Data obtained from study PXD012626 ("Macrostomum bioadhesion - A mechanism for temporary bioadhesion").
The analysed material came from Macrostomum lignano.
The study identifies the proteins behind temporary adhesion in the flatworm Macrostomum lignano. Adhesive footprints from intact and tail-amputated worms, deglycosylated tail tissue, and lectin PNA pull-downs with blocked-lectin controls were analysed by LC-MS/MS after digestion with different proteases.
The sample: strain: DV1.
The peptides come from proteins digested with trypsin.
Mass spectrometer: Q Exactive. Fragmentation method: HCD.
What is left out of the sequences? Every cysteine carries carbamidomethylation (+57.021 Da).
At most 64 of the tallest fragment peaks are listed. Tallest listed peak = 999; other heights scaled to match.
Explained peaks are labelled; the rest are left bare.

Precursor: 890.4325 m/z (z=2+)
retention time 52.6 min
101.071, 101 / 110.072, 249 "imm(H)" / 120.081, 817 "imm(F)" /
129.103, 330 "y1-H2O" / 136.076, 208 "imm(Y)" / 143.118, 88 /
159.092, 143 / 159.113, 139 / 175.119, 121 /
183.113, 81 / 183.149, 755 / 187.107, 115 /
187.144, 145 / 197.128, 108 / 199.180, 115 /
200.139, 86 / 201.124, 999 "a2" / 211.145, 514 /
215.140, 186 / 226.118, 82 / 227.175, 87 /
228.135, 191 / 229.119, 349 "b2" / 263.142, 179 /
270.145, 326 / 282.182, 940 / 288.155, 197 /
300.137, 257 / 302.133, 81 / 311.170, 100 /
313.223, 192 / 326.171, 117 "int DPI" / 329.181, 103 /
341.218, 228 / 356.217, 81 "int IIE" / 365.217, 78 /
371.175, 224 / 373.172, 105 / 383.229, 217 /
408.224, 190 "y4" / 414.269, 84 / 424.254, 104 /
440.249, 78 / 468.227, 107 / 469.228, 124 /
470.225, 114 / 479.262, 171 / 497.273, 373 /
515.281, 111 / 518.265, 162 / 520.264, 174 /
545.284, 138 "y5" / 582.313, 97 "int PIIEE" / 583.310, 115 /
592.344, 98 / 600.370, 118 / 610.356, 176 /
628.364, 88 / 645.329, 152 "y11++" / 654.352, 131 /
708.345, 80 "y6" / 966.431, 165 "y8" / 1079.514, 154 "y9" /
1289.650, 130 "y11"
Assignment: DLFDPIIEEYHGGFK
Estimated confidence: 95%
Other contenders: nothing close
PTMs: none | Molecular formula: C84H118N18O25 | Mass error: -0.6 ppm | Bonds covered: 7 of 14 | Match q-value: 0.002